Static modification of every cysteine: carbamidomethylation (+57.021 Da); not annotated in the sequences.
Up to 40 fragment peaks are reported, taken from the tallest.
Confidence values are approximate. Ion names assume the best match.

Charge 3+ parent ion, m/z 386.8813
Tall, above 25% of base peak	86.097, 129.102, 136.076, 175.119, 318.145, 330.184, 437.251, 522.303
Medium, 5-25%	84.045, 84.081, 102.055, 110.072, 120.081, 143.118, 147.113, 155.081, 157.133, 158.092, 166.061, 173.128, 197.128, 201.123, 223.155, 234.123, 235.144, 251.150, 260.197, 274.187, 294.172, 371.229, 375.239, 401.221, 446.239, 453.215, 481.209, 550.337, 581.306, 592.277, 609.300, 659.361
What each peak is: 175.12 is y1; 274.19 is y2; 437.25 is y3; 550.34 is y4; 446.24 is b4; 609.30 is b5; 158.09 is y1-17; 592.28 is b5-17; 581.31 is a5; 155.08 is internal PG; 318.15 is internal YPG; 481.21 is internal YPGY; 84.08 is immonium K-17; 86.10 is immonium L/I; 136.08 is immonium Y
Peptide: KYPGYIYVR
Certainty: 0.99
Mods: none
Chemical formula: C57H83N13O13
Precursor error: -1.1 ppm
Share of listed intensity explained: 56%
Backbone bonds with an ion: 5 of 8
Source protein: Transcription termination/antitermination protein NusG (nusG, Q0RRT7)
Position in protein: 173-181
Protein's organism: Frankia alni
Observed mass: 1157.622 Da

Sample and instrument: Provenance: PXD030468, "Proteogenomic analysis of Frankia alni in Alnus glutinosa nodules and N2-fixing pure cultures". The sample analysed here came from Frankia alni. Digestion of the proteins employed trypsin. Note that the instrument was Q Exactive HF.